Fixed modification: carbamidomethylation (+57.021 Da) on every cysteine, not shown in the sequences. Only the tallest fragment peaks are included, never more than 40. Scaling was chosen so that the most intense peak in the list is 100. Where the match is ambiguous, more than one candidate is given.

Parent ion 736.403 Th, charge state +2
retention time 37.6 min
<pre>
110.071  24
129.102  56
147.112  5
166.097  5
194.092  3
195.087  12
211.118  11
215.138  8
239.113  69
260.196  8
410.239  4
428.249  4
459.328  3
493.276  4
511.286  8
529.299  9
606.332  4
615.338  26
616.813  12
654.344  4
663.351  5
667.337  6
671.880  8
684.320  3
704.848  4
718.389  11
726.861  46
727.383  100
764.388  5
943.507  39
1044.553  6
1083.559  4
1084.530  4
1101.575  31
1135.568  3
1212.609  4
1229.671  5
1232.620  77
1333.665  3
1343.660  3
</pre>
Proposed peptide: ELKGTPEEEAKLK
Certainty: confident
Close rivals: none
Calculated monoisotopic mass: 1470.7930 Da
Matched intensity: 38%
Bonds covered: 8 of 12
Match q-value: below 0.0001
Measured neutral mass: 1470.791 Da
Residues the ladder does not order: P6-E9, A10-K11
What each peak is: 129.102 = y1-H2O | 147.112 = y1 | 215.138 = a2 | 260.196 = y2 | 410.239 = b4-H2O | 428.249 = b4 | 459.328 = y4 | 511.286 = b5-H2O | 529.299 = b5 | 606.332 = y11-H2O^2 | 615.338 = y11^2 | 654.344 = b12-H2O^2 | 663.351 = b12^2 | 671.880 = y12^2 | 684.320 = internal PEEEAK | 943.507 = y8 | 1044.553 = y9 | 1083.559 = y10-H2O | 1101.575 = y10 | 1212.609 = b11 | 1229.671 = y11
Further peaks fit a co-eluting peptide: HTPGNTVSNLSSTR, 2+, precursor 735.87. Ions: 239.113 = b2 | 764.388 = y7 | 1135.568 = y11 | 1232.620 = y12 | 1333.665 = y13

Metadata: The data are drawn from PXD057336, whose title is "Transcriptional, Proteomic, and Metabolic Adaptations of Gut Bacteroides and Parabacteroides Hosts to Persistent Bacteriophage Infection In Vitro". The peptides come from proteins digested with trypsin. Spectra were recorded on Orbitrap Exploris 480 using HCD fragmentation.